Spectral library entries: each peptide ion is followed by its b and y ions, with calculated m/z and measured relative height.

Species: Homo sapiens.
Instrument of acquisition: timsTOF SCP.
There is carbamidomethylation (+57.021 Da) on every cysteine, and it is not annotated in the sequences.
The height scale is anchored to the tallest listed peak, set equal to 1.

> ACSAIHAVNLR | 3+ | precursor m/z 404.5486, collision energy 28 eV
232.075   0.149 b2
319.107   0.266 b3
355.209   0.313 y6++
402.246   0.187 y3
411.751   0.249 y7++
447.269   0.438 y8++
490.785   0.368 y9++
501.314   0.358 y4
570.801   0.172 y10++
572.352   1.000 y5
640.287   0.167 b6
709.410   0.209 y6
822.494   0.152 y7
893.532   0.214 y8
980.564   0.224 y9

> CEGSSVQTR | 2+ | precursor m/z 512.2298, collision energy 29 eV
276.167   0.236 y2
290.081   0.327 b2
347.102   0.208 b3
404.225   0.310 y3
434.134   0.370 b4
503.294   0.039 y4
521.166   0.180 b5
590.326   0.528 y5
677.358   0.264 y6
734.379   1.000 y7
849.341   0.172 b8
863.422   0.419 y8

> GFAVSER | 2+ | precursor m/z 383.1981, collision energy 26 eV
205.097   0.410 b2
276.134   0.314 b3
304.162   0.262 y2
375.203   0.882 b4
391.194   0.611 y3
490.262   0.742 y4
561.299   1.000 y5